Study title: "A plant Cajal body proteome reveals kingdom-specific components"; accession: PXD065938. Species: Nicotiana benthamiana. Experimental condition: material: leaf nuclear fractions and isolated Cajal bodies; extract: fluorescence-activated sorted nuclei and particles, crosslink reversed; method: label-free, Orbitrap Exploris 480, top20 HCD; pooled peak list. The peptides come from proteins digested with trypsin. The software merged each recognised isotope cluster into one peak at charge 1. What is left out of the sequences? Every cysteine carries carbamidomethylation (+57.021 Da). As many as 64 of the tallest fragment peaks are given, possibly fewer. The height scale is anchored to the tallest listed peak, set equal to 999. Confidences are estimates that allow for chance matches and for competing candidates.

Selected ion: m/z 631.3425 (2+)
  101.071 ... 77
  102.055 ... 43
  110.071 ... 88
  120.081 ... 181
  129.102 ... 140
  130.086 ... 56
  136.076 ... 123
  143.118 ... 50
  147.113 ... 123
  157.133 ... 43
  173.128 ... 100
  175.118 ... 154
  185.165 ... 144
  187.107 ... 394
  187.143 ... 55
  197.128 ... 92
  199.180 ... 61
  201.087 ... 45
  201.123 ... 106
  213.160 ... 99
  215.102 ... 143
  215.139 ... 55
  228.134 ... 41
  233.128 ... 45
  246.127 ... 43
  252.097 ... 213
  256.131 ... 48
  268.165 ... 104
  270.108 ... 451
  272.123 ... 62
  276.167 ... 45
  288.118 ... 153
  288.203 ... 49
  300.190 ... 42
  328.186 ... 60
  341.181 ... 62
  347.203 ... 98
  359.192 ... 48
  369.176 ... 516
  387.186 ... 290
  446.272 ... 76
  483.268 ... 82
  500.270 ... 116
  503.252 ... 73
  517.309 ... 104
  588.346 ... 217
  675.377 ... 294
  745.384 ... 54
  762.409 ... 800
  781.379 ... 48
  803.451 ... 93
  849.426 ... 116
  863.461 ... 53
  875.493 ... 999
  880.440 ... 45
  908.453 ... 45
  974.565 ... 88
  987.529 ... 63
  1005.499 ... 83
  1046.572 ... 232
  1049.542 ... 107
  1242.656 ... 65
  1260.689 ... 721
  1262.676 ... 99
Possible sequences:
* (ac)-ASSVLSSAAVATR (0.99)
Precursor error: +2.4 ppm; Intensity explained: 57%; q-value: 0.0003; Order not shown by the fragments: A1-S2
Assignments: LS-CO internal = 173.128, y1 = 175.118, VL-CO internal = 185.165, SV internal = 187.107, b2 = 201.087, LS internal = 201.123, VL internal = 213.160, b3-H2O = 270.108, y2 = 276.167, b3 = 288.118, SVL internal = 300.190, y3 = 347.203, a4 = 359.192, b4-H2O = 369.176, b4 = 387.186, y4 = 446.272, b5 = 500.270, y5 = 517.309, y6 = 588.346, y7 = 675.377, y8 = 762.409, y9 = 875.493, y10 = 974.565